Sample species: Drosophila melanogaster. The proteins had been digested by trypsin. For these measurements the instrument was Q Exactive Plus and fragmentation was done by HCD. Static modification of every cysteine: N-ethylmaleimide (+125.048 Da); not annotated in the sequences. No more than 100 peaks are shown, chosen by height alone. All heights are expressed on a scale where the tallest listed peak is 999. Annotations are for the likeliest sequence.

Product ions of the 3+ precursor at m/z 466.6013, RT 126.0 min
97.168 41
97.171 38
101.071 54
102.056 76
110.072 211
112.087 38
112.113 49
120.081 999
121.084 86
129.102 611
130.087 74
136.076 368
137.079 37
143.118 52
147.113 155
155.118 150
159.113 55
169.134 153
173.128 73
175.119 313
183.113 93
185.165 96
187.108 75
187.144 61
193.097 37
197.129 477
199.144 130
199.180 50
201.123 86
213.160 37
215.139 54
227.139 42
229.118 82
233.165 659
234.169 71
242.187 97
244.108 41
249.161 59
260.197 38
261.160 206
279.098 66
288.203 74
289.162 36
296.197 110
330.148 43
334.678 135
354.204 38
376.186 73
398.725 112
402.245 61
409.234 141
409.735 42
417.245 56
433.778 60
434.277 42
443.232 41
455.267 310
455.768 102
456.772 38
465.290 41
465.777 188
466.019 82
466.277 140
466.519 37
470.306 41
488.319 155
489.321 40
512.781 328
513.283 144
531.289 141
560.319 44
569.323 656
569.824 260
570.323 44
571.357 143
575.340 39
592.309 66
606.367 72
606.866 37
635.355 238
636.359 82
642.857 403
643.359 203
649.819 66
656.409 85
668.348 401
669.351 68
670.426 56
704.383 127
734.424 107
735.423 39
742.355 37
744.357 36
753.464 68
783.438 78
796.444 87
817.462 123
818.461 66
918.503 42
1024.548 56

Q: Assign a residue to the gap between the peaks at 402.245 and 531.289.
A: The difference is 129.044, which corresponds to glutamate (E), residue mass 129.043.

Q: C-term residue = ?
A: Arginine [R].

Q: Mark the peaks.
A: 175.12 y(1); 289.16 y(2); 402.25 y(3); 531.29 y(4); 668.35 y(5); 334.68 y(5)²⁺; 796.44 y(6); 398.73 y(6)²⁺; 455.27 y(7)²⁺; 1024.55 y(8); 512.78 y(8)²⁺; 569.32 y(9)²⁺; 642.86 y(10)²⁺; 261.16 b(2); 560.32 y(9)-H2O²⁺; 233.17 a(2); 201.12 int ID-CO; 229.12 int ID; 242.19 int LK; 376.19 int FID; 102.06 imm E; 110.07 imm H; 112.09 imm R-NH3; 120.08 imm F; 121.08 imm F iso1; 234.17 a(2) iso1; 455.77 y(7)²⁺ iso1; 513.28 y(8)²⁺ iso1; 569.82 y(9)²⁺ iso1; 570.32 y(9)²⁺ iso2; 643.36 y(10)²⁺ iso1; 669.35 y(5) iso1

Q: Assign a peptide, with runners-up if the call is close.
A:
- LFIDLKHELNR (prob. 0.99)

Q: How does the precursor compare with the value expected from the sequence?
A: Calculation gives m/z 466.6015, hence an error of -0.4 ppm.

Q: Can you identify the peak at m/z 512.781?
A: The ion at m/z 512.781 is y(8)²⁺, corresponding to the last 8 residues (DLKHELNR), charge 2+.

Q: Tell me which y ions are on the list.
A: y1, y2, y3, y4, y5, y6, y7, y8, y9 and y10.